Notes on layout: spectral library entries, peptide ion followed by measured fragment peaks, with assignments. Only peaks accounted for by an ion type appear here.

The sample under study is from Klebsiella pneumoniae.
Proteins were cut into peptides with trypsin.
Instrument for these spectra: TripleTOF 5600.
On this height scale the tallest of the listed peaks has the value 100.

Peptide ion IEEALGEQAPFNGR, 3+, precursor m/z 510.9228
84.046	36	imm(E-H2O)
86.096	28	imm(L/I)
101.069	12	imm(Q)
112.088	9	imm(R-NH3)
158.094	7	y1-NH3
175.120	10	y1
215.110	10	y2-NH3
215.137	33	a2
225.120	8	b2-H2O
232.140	7	y2
243.134	32	b2
295.653	9	y5^2
300.157	15	internal LGE
314.170	12	internal EAL
315.127	12	internal GEQ
329.161	13	y3-NH3
346.181	26	y3
359.174	10	internal PFN
372.179	16	b3
425.208	8	b4-H2O
443.215	22	b4
476.234	6	y4-NH3
493.253	63	y4
505.255	6	precursor-NH3^3
573.279	17	y5-NH3
590.300	100	y5
661.337	27	y6
742.354	4	b7
772.388	10	y7-NH3
789.397	9	y7
870.432	5	b8
918.450	2	y8
958.453	4	y9-NH3
975.450	5	y9
1071.534	3	y10-NH3
Estimated confidence: confident

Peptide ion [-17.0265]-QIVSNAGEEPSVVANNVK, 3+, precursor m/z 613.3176
86.095	83	imm(L/I)
197.125	61	a2
296.191	36	a3
300.132	50	internal ANN
316.113	33	internal GEE
324.192	46	b3
328.165	39	internal NNV
343.197	35	y3-NH3
360.225	33	y3
393.208	28	b4-H2O
399.199	52	internal VANN
411.228	40	b4
457.243	33	y4-NH3
474.275	78	y4
507.250	28	b5-H2O
508.241	28	b5-NH3
528.278	44	y5-NH3
545.300	83	y5
578.285	30	b6-H2O
596.310	100	b6
635.326	44	b7-H2O
644.367	95	y6
743.451	22	y7
830.493	61	y8
927.514	28	y9
1056.585	22	y10
Estimated confidence: confident

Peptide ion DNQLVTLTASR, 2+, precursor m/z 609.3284
86.097	81	imm(L/I)
87.056	4	imm(N)
88.040	30	a1
101.071	75	imm(Q)
158.092	5	y1-NH3
175.119	34	y1
202.083	6	a2
212.067	15	b2-H2O
213.050	12	b2-NH3
230.077	46	b2
245.125	7	y2-NH3
262.152	4	y2
333.187	6	y3
340.125	5	b3-H2O
341.109	35	b3-NH3
358.136	62	b3
434.237	37	y4
454.196	5	b4-NH3
471.220	12	b4
547.319	26	y5
648.368	100	y6
729.418	5	y7-H2O
747.435	76	y7
860.518	37	y8
Estimated confidence: confident

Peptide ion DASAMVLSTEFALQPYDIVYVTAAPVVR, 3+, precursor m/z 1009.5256
212.103	6	internal ASA-H2O
213.160	7	internal VL
226.119	4	internal QP
229.119	6	internal DI
230.115	3	internal ASA
231.116	3	internal MV
233.129	11	internal PY-CO
235.145	6	internal VY-CO
240.134	4	internal AAP
242.150	11	internal LQ
256.093	19	b3-H2O
257.161	6	y2-NH3
261.123	11	internal PY
263.140	4	internal VY
268.166	3	internal APV
274.189	5	y2
290.115	3	internal SAM
296.196	4	internal PVV
327.130	18	b4-H2O
345.140	16	b4
348.156	4	internal EFA
361.153	4	internal ASAM
376.150	91	internal PYD
453.281	21	y4-NH3
461.241	25	internal EFAL
470.309	67	y4
476.180	21	b5
489.234	27	internal PYDI
504.209	6	internal QPYD
524.324	6	y5-NH3
541.348	61	y5
557.241	14	b6-H2O
575.250	24	b6
612.385	40	y6
688.333	12	b7
713.434	89	y7
751.366	6	internal PYDIVY
812.500	57	y8
836.958	5	y15-H2O^2
975.565	100	y9
987.456	14	b10-H2O
1074.632	44	y10
1187.715	13	y11
1302.752	13	y12
1562.853	45	y14
Estimated confidence: confident

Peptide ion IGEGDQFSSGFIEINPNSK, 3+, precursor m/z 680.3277
84.081	30	imm(K-NH3)
86.095	100	imm(L/I)
120.080	90	imm(F)
171.111	31	b2
234.141	34	y2
292.128	21	internal SGF
299.134	21	internal PNS
331.158	25	y3-NH3
427.233	21	y4-H2O
445.248	73	y4
542.260	28	y5-NH3
559.288	27	y5
600.260	17	b6
729.307	18	b7-H2O
783.405	21	y7-H2O
784.385	17	y14^2
801.425	28	y7
914.498	40	y8
978.430	18	b10
Estimated confidence: confident